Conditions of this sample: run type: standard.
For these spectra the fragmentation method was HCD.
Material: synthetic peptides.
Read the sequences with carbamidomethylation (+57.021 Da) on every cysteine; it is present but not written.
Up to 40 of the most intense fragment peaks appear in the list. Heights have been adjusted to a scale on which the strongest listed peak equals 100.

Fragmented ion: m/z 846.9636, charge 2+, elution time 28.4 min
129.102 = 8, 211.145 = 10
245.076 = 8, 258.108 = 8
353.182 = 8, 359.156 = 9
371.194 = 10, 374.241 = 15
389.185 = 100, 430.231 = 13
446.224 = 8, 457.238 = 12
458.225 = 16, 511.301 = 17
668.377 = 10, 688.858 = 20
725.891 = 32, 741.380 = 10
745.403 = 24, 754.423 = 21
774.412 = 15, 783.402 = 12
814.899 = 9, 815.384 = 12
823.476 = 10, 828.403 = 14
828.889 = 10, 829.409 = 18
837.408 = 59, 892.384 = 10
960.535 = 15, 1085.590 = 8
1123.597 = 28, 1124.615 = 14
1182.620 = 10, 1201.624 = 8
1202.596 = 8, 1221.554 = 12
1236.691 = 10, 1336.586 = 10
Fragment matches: {"y4": 374.241, "y5 +H": 511.301, "y8 +QAI": 823.476, "y9 +H": 960.535, "y10 +Y": 1123.597, "y11 +I": 1236.691, "y14²⁺ +SAL": 754.423, "b5": 457.238, "b11": 1182.620, "b13²⁺ +HG": 688.858, "b14²⁺ +I": 745.403, "y1-H2O": 129.102}
Interpretation: GQSALIYHQAIHGIGK, 99%
Formula: C76H121N23O21; Theoretical neutral mass: 1691.9107 Da; Error: +1.1 ppm; Order not shown by the fragments: G1-Q2, S3-L5, Q9-I11, G15-K16